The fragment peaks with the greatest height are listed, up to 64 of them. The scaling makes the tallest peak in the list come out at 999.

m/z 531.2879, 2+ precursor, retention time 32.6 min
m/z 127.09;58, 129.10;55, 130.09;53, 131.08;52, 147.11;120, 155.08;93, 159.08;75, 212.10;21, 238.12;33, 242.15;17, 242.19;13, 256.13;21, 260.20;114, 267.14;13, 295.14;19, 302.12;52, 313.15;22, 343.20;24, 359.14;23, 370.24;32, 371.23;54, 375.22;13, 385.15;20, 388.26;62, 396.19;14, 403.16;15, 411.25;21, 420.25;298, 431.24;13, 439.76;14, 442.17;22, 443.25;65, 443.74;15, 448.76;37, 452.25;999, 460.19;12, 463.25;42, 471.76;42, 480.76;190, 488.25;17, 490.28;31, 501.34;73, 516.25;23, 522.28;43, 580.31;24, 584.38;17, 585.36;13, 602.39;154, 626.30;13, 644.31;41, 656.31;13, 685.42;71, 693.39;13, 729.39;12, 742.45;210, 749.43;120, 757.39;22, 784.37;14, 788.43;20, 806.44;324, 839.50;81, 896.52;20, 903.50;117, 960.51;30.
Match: TGPGM[Oxidation]TLQLK - 99%
Modified residues: oxidation on M5 | Molecular formula: C45H80N12O15S | Monoisotopic mass: 1060.5587 Da | Bond coverage: 9 of 9 | Source protein: Surfactant-associated protein 2 (SFTA2, Q6UW10) | Protein positions: 20-29 | Organism: Homo sapiens | Neutral mass: 1060.561 Da | Order not shown by the fragments: none
Interpreted peaks:
m/z 127.09;58 = int(GP-CO), 129.10;55 = y1-H2O, 130.09;53 = y1-NH3, 131.08;52 = a2, 147.11;120 = y1, 155.08;93 = int(GP), 159.08;75 = b2, 212.10;21 = int(GPG), 238.12;33 = b3-H2O, 242.15;17 = int(LQ), 242.19;13 = y2-H2O, 256.13;21 = b3, 260.20;114 = y2, 267.14;13 = none, 295.14;19 = b4-H2O, 302.12;52 = int(PGM[Oxidation]), 313.15;22 = b4, 343.20;24 = int(TLQ), 359.14;23 = int(GPGM[Oxidation]), 370.24;32 = y3-H2O, 371.23;54 = y3-NH3, 375.22;13 = y6²⁺, 385.15;20 = none, 388.26;62 = y3, 396.19;14 = b5-CH4SO, 403.16;15 = int(PGM[Oxidation]T), 411.25;21 = none, 420.25;298 = y8-CH4SO²⁺, 431.24;13 = none, 439.76;14 = none, 442.17;22 = b5-H2O, 443.25;65 = y8-H2O²⁺, 443.74;15 = y8-NH3²⁺, 448.76;37 = y9-CH4SO²⁺, 452.25;999 = y8²⁺, 460.19;12 = b5, 463.25;42 = none, 471.76;42 = y9-H2O²⁺, 480.76;190 = y9²⁺, 488.25;17 = none, 490.28;31 = none, 501.34;73 = y4, 516.25;23 = int(PGM[Oxidation]TL), 522.28;43 = prec-H2O²⁺, 580.31;24 = none, 584.38;17 = y5-H2O, 585.36;13 = y5-NH3, 602.39;154 = y5, 626.30;13 = none, 644.31;41 = int(PGM[Oxidation]TLQ), 656.31;13 = b7-H2O, 685.42;71 = y6-CH4SO, 693.39;13 = none, 729.39;12 = none, 742.45;210 = y7-CH4SO, 749.43;120 = y6, 757.39;22 = none, 784.37;14 = b8-H2O, 788.43;20 = y7-H2O, 806.44;324 = y7, 839.50;81 = y8-CH4SO, 896.52;20 = y9-CH4SO, 903.50;117 = y8, 960.51;30 = y9.

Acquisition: The sample originates from Homo sapiens. Fragmentation type: HCD.